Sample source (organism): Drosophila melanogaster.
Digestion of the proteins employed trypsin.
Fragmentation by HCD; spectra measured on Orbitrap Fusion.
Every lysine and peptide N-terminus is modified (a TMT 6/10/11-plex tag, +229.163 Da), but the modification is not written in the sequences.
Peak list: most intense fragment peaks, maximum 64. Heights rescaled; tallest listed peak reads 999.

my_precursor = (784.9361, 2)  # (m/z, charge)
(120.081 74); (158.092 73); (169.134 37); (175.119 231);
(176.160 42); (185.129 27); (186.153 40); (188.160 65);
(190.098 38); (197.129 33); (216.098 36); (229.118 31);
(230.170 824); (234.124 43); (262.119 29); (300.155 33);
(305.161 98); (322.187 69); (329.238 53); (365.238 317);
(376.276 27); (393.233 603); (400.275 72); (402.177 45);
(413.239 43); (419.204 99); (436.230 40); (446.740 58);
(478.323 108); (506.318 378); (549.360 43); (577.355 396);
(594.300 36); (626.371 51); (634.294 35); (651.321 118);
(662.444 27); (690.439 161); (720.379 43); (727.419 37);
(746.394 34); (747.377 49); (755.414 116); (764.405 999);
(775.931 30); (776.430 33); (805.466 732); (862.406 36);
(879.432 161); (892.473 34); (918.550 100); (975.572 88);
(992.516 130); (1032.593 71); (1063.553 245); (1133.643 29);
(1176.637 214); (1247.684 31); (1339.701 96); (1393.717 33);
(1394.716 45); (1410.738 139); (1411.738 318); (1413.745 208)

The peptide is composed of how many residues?
Length: 12 residues.

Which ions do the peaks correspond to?
y1 +R: 175.119
y2 +F: 322.187
y3 +N: 436.230
y5 +GT: 594.300
y6 +G: 651.321
y7 +L: 764.405
y8 +D: 879.432
y9 +L: 992.516
y10 +A: 1063.553
y11 +L: 1176.637
b1 +Y: 393.233
b2 +L: 506.318
b3 +A: 577.355
b4 +L: 690.439
b5 +D: 805.466
b6 +L: 918.550
b7 +G: 975.572
b8 +G: 1032.593
b9 +T: 1133.643
b10 +N: 1247.684
y1-NH3: 158.092
y2-NH3: 305.161
y3-NH3: 419.204
y6-NH3: 634.294
y7-H2O: 746.394
y7-NH3: 747.377
y8-NH3: 862.406
a1: 365.238
a2: 478.323
a3: 549.360
a4: 662.444
precursor-H2O 2+: 775.931
internal-LA: 185.129
internal-TN: 216.098
internal-LD: 229.118
internal-NF-CO: 234.124
internal-NF: 262.119
internal-ALD: 300.155
internal-LALD: 413.239
immonium F: 120.081
cleaved tag: 230.170
precursor-H2O 2+ M+1: 776.430

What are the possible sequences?
YLALDLGGTNFR
ID confidence: secure

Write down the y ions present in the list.
y1, y2, y3, y5, y6, y7, y8, y9, y10 and y11.

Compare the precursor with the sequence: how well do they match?
With a calculated m/z of 784.9353, the error comes to +1.0 ppm.